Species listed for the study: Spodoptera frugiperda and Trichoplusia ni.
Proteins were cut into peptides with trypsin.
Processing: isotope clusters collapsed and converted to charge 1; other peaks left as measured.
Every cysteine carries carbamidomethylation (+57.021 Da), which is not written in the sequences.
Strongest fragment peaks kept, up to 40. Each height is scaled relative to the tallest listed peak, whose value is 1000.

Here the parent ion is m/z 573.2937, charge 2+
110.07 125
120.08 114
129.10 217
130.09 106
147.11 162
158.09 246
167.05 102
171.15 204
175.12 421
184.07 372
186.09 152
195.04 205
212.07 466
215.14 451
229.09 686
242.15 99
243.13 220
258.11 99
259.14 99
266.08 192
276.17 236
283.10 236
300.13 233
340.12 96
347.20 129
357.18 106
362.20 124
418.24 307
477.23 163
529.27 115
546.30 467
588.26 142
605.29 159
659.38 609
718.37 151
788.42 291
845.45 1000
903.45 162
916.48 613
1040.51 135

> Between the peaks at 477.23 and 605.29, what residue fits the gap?
Spacing 128.06 -> glutamine (Q), residue mass 128.06.

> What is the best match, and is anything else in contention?
  LENAIQDNTK (firm)

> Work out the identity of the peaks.
147.11 y1, 362.20 y3, 477.23 y4, 605.29 y5, 718.37 y6, 903.45 y8, 243.13 b2, 357.18 b3, 129.10 y1-18, 130.09 y1-17, 588.26 y5-17, 215.14 a2

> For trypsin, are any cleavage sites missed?
None.

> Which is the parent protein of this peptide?
cystathionine gamma-lyase (LOC118275034, A0A9R0DW77, Spodoptera frugiperda), residues 172 to 181; it is shared, with other genes numbering 6.

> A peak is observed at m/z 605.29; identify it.
The peak at m/z 605.29 is y5: the last 5 residues (QDNTK), charge 1+.

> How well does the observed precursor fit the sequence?
A theoretical m/z of 573.2935 puts the error at +0.4 ppm.